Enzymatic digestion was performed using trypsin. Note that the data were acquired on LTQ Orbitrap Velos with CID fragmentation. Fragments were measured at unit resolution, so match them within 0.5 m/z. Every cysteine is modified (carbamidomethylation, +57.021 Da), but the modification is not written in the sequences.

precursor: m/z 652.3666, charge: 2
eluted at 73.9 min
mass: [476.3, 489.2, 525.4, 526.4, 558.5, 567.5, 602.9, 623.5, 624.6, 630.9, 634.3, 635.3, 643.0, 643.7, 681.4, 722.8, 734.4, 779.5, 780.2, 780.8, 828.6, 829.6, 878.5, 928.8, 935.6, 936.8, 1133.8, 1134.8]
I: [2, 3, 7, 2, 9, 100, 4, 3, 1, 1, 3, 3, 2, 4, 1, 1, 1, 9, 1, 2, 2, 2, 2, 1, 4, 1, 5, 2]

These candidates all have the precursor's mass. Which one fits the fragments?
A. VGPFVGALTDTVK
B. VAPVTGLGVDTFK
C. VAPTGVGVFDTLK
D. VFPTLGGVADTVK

Result: C, VAPTGVGVFDTLK. Matching the b and y ions to the spectrum gives 2 for A, 5 for B, 12 for C and 2 for D.

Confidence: 0.99
Interpreted peaks: 476.3 [y4]; 525.4 [b6]; 526.4 [b6 isotope]; 558.5 [y11-H2O²⁺]; 567.5 [y11²⁺]; 602.9 [y12²⁺]; 623.5 [y5]; 624.6 [y5 isotope]; 643.7 [p-H2O²⁺]; 681.4 [b8]; 779.5 [y7]; 828.6 [b9]; 878.5 [y8]; 935.6 [y9]; 936.8 [y9 isotope]; 1133.8 [y11]; 1134.8 [y11 isotope]